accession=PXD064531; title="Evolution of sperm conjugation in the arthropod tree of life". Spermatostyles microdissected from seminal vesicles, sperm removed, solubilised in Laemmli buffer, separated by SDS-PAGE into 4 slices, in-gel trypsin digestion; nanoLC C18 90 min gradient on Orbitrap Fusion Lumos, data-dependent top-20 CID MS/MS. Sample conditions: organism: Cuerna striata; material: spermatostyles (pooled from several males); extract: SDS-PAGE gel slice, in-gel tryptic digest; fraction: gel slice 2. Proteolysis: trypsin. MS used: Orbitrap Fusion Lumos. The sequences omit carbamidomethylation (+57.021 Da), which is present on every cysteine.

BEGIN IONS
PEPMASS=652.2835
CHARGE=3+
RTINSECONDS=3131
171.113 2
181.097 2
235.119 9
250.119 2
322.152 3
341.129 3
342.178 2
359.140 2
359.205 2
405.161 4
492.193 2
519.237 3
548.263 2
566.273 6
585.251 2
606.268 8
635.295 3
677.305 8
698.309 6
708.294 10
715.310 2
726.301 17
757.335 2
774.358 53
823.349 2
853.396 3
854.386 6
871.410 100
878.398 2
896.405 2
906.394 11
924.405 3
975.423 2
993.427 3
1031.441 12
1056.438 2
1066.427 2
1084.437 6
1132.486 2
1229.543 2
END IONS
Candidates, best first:
1. PHSPFCPTCPPASCPSR	99%
Calculated mass: 1953.8284 Da | Mass error: +0.1 ppm | Share of listed intensity explained: 94% | Bonds covered: 12 of 16 | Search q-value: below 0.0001 | Precursor neutral mass: 1953.829 Da | Residues the ladder does not order: P1-H2, P4-F5, P15-R17
Peaks accounted for: 235.12 is b2+ | 322.15 is b3+ | 341.13 is internal CPT-H2O | 342.18 is y3-NH3+ | 359.14 is internal CPT | 359.21 is y3+ | 405.16 is internal PFC | 492.19 is internal SPFC | 519.24 is y4+ | 548.26 is b5-H2O+ | 566.27 is b5+ | 606.27 is y5+ | 677.31 is y6+ | 698.31 is a6+ | 708.29 is b6-H2O+ | 726.30 is b6+ | 757.34 is y7-NH3+ | 774.36 is y7+ | 823.35 is b7+ | 853.40 is y8-H2O+ | 854.39 is y8-NH3+ | 871.41 is y8+ | 896.41 is a8+ | 906.39 is b8-H2O+ | 924.41 is b8+ | 1031.44 is y9+ | 1056.44 is a9+ | 1066.43 is b9-H2O+ | 1084.44 is b9+ | 1132.49 is y10+ | 1229.54 is y11+